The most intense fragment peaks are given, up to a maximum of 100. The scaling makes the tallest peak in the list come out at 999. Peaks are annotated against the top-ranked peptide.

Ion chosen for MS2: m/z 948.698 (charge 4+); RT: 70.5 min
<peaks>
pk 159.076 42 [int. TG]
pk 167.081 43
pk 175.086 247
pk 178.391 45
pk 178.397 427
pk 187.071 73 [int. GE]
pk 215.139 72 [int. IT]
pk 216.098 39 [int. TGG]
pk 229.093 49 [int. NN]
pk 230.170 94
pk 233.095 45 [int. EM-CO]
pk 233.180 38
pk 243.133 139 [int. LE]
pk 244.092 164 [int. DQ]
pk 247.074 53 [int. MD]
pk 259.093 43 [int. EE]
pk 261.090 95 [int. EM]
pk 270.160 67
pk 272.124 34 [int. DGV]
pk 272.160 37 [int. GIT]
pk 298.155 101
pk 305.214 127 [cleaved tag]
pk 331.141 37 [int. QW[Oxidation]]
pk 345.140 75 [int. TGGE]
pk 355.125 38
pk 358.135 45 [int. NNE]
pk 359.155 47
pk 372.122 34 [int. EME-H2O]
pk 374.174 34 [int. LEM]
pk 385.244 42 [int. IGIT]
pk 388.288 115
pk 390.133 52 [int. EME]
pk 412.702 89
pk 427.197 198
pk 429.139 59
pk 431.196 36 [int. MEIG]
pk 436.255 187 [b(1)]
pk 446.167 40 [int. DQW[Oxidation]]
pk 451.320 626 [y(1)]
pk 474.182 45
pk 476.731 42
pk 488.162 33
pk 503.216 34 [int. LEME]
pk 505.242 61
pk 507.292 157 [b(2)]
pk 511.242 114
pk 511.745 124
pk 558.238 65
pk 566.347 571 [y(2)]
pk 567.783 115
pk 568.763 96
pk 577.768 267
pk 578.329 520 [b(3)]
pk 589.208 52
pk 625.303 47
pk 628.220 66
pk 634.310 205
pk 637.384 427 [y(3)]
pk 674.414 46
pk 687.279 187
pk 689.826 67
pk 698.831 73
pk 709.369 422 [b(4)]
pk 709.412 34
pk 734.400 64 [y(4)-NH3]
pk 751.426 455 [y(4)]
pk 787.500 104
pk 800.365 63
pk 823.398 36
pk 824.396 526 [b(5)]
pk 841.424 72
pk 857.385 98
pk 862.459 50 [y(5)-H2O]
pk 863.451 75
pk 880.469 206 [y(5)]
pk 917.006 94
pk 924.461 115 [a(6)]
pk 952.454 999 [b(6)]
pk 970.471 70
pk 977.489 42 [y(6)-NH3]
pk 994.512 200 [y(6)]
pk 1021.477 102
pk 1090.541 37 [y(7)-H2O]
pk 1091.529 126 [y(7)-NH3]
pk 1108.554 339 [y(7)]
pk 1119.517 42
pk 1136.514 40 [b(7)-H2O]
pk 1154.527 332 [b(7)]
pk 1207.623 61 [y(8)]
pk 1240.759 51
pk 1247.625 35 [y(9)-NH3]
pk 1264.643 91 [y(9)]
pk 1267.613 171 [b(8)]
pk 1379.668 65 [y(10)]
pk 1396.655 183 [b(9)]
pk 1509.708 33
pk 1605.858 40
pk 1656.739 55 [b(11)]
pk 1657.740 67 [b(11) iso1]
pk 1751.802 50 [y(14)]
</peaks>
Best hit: [TMTpro]-MAAMDQW[Oxidation]LEMEIGITGGEEDGVNNENADK[TMTpro], very strong, 99%
Formula: C146[13C]14H253N37[15N]4O58S3 | Explained intensity: 67% | Bonds covered: 21 of 28 | From protein: Fructose-bisphosphate aldolase (FBA1, P14540) | Protein positions: 165-193 | Taxon: Saccharomyces cerevisiae | Stretches of unproven order: M10-E11, I12-T15, G16-E19

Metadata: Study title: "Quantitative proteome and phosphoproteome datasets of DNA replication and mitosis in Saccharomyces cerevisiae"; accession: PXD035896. Biological source: Saccharomyces cerevisiae. Experimental condition: strain: W303; material: cells; genotype: wild type; medium: YEPD (yeast extract, peptone, glucose); method: TMT isobaric labelling. The peptides come from proteins digested with trypsin. Fragmentation type: HCD.